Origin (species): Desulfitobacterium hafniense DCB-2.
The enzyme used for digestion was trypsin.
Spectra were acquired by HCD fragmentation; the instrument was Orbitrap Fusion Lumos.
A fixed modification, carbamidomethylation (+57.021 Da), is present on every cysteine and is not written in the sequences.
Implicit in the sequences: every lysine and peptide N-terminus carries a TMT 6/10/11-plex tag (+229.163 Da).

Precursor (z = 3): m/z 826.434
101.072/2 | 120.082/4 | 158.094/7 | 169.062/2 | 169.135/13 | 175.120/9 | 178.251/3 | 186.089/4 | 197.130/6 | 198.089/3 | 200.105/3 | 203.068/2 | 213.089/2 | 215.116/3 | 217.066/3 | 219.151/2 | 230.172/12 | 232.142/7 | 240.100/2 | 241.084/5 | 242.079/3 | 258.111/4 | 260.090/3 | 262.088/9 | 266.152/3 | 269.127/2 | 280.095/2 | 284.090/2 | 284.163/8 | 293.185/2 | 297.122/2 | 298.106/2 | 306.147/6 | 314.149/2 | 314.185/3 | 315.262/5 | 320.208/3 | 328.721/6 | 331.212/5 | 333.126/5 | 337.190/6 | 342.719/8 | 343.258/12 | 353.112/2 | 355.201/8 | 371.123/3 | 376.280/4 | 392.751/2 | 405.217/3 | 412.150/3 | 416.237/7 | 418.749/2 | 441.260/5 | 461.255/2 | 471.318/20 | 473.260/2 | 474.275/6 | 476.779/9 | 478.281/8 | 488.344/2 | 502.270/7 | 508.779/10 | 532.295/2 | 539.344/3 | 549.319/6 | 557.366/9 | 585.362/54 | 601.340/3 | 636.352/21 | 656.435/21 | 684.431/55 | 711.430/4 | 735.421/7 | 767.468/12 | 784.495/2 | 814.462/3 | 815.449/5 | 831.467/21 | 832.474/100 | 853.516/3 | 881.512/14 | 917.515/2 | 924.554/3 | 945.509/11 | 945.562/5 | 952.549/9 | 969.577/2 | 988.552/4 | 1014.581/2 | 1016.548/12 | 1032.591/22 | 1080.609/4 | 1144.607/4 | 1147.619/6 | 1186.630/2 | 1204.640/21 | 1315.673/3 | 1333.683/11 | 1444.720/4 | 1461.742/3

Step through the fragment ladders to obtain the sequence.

The precursor m/z of 826.434 at charge 3+ translates to a neutral mass of 2476.280 Da.

The y ladder begins at 19.018 (water plus a proton) and is read from the C-terminus:
y1 175.120: +156.102 = R
y2 232.142: +57.022 = G
y3 331.212: +99.070 = V
y4 478.281: +147.069 = F
y5 549.319: +71.038 = A
y6 636.352: +87.033 = S
y7 735.421: +99.069 = V
y8 832.474: +97.053 = P
y9 945.562: +113.088 = L/I
y10 1032.591: +87.029 = S
y11 1147.619: +115.028 = D
y12 1204.640: +57.021 = G
y13 1333.683: +129.043 = E
y14 1461.742: +128.059 = Q
Step from the last y ion to MH+: 1015.55 = an unresolved gap

The b ladder begins at 1.007 (a proton) and is read from the N-terminus:
b1 343.258: +342.251 = L/I with the terminal +229.16
b2 471.318: +128.060 = Q
b3 585.362: +114.044 = N
b4 684.431: +99.069 = V
b5 831.467: +147.036 = M(+15.99)
b6 945.509: +114.042 = N
b7 1016.548: +71.039 = A
b8 1144.607: +128.059 = Q

Record: peptide IQNVM[Oxidation]NAQEGDSLPVSAFVGR, matched; mass 2476.258 Da, calculated. Caveat: nothing in these steps tells L from I.

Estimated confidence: 0.99
Fragment matches:
175.12: y1
232.14: y2
331.21: y3
478.28: y4
549.32: y5
636.35: y6
735.42: y7
832.47: y8
945.56: y9
1032.59: y10
1147.62: y11
1204.64: y12
1333.68: y13
1461.74: y14
343.26: b1
471.32: b2
585.36: b3
684.43: b4
831.47: b5
945.51: b6
1016.55: b7
1144.61: b8
158.09: y1-NH3
215.12: y2-NH3
314.19: y3-NH3
461.26: y4-NH3
532.30: y5-NH3
814.46: y8-H2O
815.45: y8-NH3
1014.58: y10-H2O
1186.63: y12-H2O
1315.67: y13-H2O
1444.72: y14-NH3
767.47: b5-CH4SO
881.51: b6-CH4SO
952.55: b7-CH4SO
1080.61: b8-CH4SO
315.26: a1
557.37: a3
656.44: a4
917.52: a6
988.55: a7
169.14: PV-CO internal
186.09: NA internal
197.13: PV internal
200.11: AQ internal
203.07: DS internal
240.10: QE-H2O internal
242.08: GDS-H2O internal
258.11: QE internal
260.09: GDS internal
262.09: M[Oxidation]N internal
266.15: PVS-H2O internal
284.16: PVS internal
306.15: SAF internal
314.15: NAQ internal
333.13: M[Oxidation]NA internal
355.20: PVSA internal
405.22: VSAF internal
502.27: PVSAF internal
601.34: PVSAFV internal
101.07: immonium Q
120.08: immonium F
230.17: intact tag